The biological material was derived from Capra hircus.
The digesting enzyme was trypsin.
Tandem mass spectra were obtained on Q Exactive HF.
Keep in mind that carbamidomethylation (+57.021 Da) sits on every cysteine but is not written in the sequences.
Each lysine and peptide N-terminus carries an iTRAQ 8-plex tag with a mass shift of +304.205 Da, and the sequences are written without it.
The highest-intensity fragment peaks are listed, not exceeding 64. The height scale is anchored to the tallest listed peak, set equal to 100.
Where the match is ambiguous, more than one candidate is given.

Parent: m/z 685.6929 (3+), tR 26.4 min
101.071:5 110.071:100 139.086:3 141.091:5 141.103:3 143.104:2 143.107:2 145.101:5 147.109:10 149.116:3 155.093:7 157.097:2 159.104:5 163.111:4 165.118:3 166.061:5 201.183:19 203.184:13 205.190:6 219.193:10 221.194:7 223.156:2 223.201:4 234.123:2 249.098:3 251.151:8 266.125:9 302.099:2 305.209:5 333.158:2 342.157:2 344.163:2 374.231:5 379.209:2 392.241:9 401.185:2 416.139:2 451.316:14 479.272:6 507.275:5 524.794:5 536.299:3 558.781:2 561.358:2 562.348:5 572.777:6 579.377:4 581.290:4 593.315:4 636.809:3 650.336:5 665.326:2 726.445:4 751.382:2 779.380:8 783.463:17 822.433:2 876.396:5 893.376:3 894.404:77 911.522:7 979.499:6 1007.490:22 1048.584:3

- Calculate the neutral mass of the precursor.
  That works out to 2054.057 Da: (m/z − 1.00728) × 3.

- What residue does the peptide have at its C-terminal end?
  Lysine (K)

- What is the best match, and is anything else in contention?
  SSGGGEDIHQGFQK
Confidence in the match: 99%
Other contenders: none in contention

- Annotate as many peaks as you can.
  451.316 -> y1; 579.377 -> y2; 726.445 -> y3; 783.463 -> y4; 911.522 -> y5; 1048.584 -> y6; 524.794 -> y6^2; 392.241 -> b1; 479.272 -> b2; 536.299 -> b3; 593.315 -> b4; 650.336 -> b5; 779.380 -> b6; 894.404 -> b7; 1007.490 -> b8; 572.777 -> b9^2; 636.809 -> b10^2; 665.326 -> b11^2; 562.348 -> y2-17; 751.382 -> y11-18^2; 876.396 -> b7-18; 979.499 -> a8; 223.156 -> int IH-28; 251.151 -> int IH; 266.125 -> int HQ; 302.099 -> int GED; 379.209 -> int IHQ; 101.071 -> immonium Q; 110.071 -> immonium H; 305.209 -> cleaved tag